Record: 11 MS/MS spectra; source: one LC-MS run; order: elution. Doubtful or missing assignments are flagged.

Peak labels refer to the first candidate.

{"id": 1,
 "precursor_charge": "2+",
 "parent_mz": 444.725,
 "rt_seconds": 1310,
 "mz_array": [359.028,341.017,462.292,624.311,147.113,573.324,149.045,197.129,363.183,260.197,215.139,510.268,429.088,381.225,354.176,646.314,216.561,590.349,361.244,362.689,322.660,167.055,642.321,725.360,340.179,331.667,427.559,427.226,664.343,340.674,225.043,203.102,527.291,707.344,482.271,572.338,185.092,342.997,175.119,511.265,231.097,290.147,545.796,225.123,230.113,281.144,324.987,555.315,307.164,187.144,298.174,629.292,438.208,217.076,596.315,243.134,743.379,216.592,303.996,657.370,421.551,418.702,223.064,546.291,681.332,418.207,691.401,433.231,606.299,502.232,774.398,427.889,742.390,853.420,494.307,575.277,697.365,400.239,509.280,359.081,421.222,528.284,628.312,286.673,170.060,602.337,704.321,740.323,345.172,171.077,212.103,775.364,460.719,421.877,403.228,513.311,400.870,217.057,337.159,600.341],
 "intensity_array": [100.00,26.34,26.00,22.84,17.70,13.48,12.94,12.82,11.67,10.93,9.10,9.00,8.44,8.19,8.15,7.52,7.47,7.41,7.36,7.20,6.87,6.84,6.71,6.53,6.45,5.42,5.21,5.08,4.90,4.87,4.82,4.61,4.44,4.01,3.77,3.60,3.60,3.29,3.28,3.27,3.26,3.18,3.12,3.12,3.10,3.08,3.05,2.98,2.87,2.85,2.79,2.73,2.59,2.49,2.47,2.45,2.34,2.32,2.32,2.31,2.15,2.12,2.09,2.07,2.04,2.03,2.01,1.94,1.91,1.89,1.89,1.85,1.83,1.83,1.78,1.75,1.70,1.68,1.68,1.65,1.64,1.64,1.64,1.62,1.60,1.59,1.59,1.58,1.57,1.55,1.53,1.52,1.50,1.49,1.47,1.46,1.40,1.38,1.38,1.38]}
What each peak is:
a2	215.139
y5	646.314
y1	175.119
y2	290.147
b2-18	225.123
y5-17	629.292
b2	243.134
y5-18	628.312
y6	775.364
y3	403.228
Peptide call: LEQDLDR 0.90
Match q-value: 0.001

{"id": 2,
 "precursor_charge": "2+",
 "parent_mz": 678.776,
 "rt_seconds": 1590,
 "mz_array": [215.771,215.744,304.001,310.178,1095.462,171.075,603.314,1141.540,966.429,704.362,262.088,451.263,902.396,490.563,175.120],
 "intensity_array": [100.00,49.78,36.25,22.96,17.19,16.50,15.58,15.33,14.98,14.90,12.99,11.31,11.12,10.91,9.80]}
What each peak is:
y9	1095.462
y5	603.314
y8	966.429
y6	704.362
b2	262.088
y1	175.120
Peptide call: C[Carbamidomethyl]TEDM[Oxidation]TADELR 0.99
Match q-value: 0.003

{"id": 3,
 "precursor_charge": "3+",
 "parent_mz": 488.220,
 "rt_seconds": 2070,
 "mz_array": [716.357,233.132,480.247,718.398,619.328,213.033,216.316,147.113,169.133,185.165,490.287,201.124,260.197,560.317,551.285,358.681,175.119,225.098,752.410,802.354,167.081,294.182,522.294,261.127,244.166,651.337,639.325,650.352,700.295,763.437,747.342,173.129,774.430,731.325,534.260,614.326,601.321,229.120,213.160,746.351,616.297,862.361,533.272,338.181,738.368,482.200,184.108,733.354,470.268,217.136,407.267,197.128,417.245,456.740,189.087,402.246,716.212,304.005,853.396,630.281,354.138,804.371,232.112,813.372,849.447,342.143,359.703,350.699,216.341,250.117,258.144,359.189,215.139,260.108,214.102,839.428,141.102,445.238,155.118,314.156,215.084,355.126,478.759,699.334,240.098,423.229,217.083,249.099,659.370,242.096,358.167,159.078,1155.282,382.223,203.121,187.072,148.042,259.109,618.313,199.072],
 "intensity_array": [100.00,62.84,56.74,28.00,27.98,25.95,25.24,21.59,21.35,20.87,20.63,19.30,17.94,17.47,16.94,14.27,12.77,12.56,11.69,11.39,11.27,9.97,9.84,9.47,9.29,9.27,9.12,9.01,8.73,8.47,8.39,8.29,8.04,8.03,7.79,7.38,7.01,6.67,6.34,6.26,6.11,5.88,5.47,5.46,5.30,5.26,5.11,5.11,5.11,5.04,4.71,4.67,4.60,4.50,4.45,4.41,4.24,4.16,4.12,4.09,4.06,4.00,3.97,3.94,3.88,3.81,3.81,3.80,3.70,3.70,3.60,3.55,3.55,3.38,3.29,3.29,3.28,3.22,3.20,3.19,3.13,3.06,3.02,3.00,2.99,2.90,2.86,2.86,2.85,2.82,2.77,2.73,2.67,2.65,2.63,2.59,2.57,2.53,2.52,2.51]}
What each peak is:
y1	147.113
y2	294.182
y4	522.294
y5	651.337
y6	738.368
b4	482.200
y3	407.267
a2	189.087
y7	853.396
b3	354.138
b2	217.083
b2-18	199.072
Peptide call: SEHQQDSEDLFK 0.90
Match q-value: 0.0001
Probable co-eluting peptide: KATDAEADVASLNR (3+), giving y1 175.119, y3 402.246, y5 560.317, b6 616.297, b8 802.354

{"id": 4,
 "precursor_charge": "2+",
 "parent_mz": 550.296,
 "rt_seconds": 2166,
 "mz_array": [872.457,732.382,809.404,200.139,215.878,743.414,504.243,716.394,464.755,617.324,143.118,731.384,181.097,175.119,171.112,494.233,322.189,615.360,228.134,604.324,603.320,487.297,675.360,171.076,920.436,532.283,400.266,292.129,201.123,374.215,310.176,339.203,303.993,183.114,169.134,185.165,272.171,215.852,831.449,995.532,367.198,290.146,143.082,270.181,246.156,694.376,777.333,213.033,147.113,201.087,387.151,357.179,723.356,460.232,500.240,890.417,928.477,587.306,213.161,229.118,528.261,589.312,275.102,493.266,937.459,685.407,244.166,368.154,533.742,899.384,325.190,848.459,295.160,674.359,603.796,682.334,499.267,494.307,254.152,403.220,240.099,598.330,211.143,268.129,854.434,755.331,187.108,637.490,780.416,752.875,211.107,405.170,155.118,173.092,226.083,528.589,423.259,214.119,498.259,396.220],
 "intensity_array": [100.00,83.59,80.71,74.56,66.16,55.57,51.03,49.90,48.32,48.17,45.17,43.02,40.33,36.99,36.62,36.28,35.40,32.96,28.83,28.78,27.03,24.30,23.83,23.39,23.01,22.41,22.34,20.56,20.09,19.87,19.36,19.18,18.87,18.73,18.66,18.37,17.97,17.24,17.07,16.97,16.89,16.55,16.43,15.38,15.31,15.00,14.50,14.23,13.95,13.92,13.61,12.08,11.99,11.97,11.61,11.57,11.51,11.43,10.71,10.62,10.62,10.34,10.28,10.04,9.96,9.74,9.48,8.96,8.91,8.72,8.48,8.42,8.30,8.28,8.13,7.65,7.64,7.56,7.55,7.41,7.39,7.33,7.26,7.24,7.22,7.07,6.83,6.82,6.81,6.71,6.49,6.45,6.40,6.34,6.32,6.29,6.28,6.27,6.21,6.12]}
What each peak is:
y7	872.457
a2	200.139
y6	743.414
y1	175.119
y5	615.360
b2	228.134
y4	487.297
y3	374.215
y2	246.156
b3	357.179
y8(2+)	493.266
y5-17	598.330
b7	854.434
b2-17	211.107
Peptide call: NIEQQLQAR 0.55 or NEIQQLQAR 0.20
Probable co-eluting peptide: YQDAEALYK (2+), giving y1 147.113, b2 292.129, y2 310.176, y3 423.259, y6 694.376, y7 809.404, y8 937.459

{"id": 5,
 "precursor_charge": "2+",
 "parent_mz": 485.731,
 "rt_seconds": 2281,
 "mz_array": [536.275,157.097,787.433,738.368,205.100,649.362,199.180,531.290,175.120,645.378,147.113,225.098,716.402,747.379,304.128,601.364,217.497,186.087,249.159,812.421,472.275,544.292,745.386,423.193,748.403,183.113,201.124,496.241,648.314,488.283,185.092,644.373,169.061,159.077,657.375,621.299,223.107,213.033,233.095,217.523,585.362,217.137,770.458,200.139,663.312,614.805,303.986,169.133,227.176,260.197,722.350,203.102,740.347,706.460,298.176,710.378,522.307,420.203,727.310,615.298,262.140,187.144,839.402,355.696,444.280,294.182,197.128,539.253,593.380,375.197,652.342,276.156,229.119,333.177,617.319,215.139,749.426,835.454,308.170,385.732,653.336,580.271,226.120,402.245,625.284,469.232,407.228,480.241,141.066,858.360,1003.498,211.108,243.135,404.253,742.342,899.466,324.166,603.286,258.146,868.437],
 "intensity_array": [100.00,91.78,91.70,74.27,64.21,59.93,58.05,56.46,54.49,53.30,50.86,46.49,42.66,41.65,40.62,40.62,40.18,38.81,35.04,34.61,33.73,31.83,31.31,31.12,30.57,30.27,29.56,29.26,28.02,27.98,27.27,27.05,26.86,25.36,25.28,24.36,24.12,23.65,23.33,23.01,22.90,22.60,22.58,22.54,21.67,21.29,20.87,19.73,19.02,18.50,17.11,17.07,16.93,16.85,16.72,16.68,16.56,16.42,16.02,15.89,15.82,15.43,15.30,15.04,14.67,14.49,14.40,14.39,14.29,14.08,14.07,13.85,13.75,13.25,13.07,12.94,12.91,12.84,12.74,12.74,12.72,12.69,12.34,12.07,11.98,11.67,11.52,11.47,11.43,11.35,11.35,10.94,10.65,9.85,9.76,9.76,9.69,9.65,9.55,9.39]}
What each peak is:
y6	738.368
a2	205.100
y1	147.113
y4	496.241
b2	233.095
y2	262.140
y3	333.177
y5	625.284
Peptide call: TMLEYADK 0.90
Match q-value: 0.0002

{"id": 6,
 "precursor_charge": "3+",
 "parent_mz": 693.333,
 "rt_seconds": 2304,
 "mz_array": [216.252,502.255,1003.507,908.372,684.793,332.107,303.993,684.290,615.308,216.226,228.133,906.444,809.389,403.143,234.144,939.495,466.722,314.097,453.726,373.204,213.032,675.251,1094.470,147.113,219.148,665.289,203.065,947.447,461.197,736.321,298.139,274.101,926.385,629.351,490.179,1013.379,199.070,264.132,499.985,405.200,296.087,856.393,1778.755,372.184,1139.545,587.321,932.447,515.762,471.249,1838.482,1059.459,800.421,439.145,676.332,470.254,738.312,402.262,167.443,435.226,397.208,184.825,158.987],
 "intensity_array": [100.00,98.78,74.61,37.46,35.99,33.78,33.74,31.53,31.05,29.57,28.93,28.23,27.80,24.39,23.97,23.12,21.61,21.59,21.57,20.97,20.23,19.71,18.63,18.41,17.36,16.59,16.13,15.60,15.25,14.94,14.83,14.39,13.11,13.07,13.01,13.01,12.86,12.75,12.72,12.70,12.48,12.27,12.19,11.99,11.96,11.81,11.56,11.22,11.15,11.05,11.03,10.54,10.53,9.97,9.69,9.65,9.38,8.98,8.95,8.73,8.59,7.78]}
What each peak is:
y9(2+)	502.255
y9	1003.507
b3	332.107
y8	906.444
y7	809.389
b4	403.143
y9-64	939.495
b3-18	314.097
y8(2+)	453.726
y7-64(2+)	373.204
b7	675.251
y1	147.113
int SDA	274.101
b5	490.179
b2-18	199.070
y7(2+)	405.200
int SQGV	372.184
y9-64(2+)	470.254
int TTPP	397.208
Peptide call: [Acetyl]-SSDASQGVVTTPPPPSM[Oxidation]PHK 0.90
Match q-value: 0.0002

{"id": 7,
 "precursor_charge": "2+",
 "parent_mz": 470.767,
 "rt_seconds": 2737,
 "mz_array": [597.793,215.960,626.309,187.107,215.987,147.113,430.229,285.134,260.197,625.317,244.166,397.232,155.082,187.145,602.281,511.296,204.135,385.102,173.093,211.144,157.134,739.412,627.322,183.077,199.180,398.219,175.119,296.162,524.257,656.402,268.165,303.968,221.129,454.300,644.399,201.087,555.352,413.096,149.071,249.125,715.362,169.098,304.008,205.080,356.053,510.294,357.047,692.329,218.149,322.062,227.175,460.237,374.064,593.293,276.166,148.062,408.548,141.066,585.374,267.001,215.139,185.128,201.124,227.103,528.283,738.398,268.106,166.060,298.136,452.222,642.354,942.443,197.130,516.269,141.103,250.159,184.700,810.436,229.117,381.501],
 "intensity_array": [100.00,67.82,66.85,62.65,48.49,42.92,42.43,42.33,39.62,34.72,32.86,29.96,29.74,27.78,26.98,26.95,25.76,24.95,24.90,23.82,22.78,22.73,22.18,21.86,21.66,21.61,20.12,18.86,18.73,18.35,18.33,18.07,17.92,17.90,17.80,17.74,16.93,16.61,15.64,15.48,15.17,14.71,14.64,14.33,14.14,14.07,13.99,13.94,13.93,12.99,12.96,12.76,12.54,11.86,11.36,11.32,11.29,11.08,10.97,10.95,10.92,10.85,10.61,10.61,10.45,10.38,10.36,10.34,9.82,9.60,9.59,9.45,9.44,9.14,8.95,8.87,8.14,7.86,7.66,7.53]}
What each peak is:
y2-17	187.107
y1	147.113
y4	430.229
b2	285.134
y7(2+)	397.232
y2	204.135
b3	398.219
y6	656.402
Peptide call: FHIIPEGK 0.99
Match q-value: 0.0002

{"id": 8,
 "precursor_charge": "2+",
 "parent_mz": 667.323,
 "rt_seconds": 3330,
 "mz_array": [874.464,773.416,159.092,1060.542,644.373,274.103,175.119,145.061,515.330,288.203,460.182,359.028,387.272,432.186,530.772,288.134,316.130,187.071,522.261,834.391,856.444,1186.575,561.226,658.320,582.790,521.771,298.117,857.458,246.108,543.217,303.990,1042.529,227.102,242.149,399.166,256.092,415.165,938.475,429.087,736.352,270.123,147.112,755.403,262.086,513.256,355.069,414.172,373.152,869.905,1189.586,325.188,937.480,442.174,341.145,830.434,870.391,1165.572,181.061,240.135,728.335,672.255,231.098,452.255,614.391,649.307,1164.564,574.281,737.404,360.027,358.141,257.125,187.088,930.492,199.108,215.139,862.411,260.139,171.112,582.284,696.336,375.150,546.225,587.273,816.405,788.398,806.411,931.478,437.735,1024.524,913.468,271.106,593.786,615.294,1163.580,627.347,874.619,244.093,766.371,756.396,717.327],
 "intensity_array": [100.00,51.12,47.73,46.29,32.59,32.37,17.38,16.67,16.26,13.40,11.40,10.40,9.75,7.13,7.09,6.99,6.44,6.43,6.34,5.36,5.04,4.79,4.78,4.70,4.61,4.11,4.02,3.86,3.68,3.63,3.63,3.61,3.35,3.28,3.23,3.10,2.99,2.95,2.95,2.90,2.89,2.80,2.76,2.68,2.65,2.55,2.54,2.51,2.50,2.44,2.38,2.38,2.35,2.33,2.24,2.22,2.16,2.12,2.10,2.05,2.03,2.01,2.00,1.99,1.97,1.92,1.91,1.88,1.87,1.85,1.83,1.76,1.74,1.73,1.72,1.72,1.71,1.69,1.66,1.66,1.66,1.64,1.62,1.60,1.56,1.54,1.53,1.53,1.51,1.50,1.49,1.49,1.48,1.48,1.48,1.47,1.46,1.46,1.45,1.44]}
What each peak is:
y7	874.464
y6	773.416
imm(W)	159.092
y8	1060.542
y5	644.373
b3	274.103
y1	175.119
b2	145.061
y4	515.330
y2	288.203
b4	460.182
y3	387.272
a4	432.186
y8(2+)	530.772
int WT	288.134
int EW	316.130
int GE	187.071
y8-17(2+)	522.261
b5	561.226
parent-18(2+)	658.320
y8-18(2+)	521.771
int EW-18	298.117
a3	246.108
b5-18	543.217
y8-18	1042.529
b3-18	256.092
int WT-18	270.123
y6-18	755.403
int GEW	373.152
y9	1189.586
b4-18	442.174
int TE	231.098
int WT-28	260.139
y7(2+)	437.735
y10-17(2+)	615.294
y5-17	627.347
y6-17	756.396
Peptide call: SGEWTEEQVLR 0.99
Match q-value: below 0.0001

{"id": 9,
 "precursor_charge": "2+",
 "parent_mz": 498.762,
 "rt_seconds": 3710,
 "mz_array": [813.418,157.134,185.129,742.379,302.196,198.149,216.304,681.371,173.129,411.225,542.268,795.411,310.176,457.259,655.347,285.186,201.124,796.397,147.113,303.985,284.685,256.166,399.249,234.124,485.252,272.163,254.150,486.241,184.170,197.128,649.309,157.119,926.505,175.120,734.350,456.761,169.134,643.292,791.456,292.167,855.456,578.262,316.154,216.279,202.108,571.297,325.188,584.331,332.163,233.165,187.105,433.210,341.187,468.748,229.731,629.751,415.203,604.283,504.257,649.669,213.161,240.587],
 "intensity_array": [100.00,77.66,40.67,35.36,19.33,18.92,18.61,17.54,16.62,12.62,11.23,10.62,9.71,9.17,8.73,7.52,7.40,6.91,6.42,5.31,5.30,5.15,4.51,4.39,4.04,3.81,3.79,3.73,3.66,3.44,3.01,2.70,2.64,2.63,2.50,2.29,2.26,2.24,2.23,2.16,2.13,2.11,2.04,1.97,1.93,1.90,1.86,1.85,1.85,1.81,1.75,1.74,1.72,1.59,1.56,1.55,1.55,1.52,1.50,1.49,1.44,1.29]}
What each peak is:
y5	681.371
a2	173.129
b2	201.124
y6	796.397
y3	485.252
y1	175.120
b3	316.154
y5(2+)	341.187
Peptide call: SLDPVFYR 0.90
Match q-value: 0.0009

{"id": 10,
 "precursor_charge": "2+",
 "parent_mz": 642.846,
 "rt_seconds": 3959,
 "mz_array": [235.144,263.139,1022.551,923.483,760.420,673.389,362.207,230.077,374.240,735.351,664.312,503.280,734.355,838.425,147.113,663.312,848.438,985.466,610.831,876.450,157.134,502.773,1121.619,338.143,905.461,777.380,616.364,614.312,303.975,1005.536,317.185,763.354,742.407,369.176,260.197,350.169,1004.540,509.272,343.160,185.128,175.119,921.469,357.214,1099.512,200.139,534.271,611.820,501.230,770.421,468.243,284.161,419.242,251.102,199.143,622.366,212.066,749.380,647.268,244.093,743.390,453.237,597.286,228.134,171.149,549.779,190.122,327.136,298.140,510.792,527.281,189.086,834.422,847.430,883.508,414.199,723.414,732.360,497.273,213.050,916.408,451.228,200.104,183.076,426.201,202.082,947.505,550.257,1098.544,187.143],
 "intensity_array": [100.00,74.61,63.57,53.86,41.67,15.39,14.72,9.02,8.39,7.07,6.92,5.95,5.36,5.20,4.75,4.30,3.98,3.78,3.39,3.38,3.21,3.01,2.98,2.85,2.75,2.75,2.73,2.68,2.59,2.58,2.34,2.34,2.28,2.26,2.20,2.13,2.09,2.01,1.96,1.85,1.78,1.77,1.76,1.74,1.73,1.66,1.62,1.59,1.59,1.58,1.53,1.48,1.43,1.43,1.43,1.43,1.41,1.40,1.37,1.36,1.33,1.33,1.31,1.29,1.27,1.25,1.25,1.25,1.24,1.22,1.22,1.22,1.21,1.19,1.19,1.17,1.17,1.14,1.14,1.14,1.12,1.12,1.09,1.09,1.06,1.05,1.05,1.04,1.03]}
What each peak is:
a2	235.144
b2	263.139
y9	1022.551
y8	923.483
y7	760.420
y6	673.389
b3	362.207
y3	374.240
y4	503.280
y1	147.113
y9-18(2+)	502.773
y10	1121.619
y5	616.364
y9-18 iso1	1005.536
y7-18	742.407
y2	260.197
int VYS	350.169
y9-18	1004.540
y3-17	357.214
int NI-28	200.139
int YS	251.102
int VV	199.143
int EN	244.093
y7-17	743.390
y8-18(2+)	453.237
int NI	228.134
int VV-28	171.149
int GLEN	414.199
Peptide call: YVVYSGLENIK 0.99
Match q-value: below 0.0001

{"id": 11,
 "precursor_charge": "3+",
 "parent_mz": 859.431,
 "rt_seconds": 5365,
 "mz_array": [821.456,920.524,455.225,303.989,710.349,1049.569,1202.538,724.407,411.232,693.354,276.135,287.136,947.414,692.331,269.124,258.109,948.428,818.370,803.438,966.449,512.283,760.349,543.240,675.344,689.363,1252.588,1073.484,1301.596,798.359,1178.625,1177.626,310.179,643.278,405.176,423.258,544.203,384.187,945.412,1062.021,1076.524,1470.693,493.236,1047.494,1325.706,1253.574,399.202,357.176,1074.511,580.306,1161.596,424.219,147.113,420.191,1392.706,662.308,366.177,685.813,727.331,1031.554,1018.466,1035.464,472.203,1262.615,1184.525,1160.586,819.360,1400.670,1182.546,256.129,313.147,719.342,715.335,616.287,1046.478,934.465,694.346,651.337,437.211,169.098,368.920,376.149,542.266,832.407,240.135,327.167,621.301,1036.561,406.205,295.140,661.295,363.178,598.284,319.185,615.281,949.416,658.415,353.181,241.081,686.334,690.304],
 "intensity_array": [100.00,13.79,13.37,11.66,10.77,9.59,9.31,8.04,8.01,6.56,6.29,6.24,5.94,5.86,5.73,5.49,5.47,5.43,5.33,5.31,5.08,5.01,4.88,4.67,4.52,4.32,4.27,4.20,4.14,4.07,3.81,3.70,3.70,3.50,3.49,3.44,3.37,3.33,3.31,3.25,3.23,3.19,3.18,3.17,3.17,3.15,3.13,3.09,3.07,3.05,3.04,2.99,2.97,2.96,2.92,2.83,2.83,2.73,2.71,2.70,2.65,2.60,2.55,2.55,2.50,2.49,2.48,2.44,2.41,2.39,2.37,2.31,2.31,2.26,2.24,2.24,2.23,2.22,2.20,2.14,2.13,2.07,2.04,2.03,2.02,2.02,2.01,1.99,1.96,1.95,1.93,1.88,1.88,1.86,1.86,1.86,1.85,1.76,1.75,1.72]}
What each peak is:
y7	821.456
y8	920.524
b5	455.225
b8	710.349
y9	1049.569
y6	724.407
y7(2+)	411.232
int FQ	276.135
b3	287.136
b8-18	692.331
b3-18	269.124
int QE	258.109
int PPGFL	512.283
int PSASEA	543.240
y12-18(2+)	689.363
b14	1252.588
y10 iso1	1178.625
y10	1177.626
y2	310.179
int FQE	405.176
y3	423.258
b4	384.187
int PPGF	399.202
int QEV	357.176
y10-18(2+)	580.306
y10-17 iso1	1161.596
int PAPSA	424.219
y1	147.113
b4-18	366.177
y9-18	1031.554
b12-17	1035.464
int PSASE	472.203
y10-17	1160.586
int APS	256.129
b5-18	437.211
int PA	169.098
int APSA	327.167
b7-18	621.301
int PAPS	353.181
Peptide call: ASQPAPSAPSASEAFQEVPPGFLYK 0.99
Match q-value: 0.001

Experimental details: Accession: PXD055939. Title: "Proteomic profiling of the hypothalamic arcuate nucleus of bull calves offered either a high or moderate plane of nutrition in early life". The sample under study is from Bos taurus. Conditions of this sample: material: hypothalamic arcuate nucleus. Enzyme used for proteolysis: trypsin. MS/MS on Q Exactive HF, fragmentation by HCD.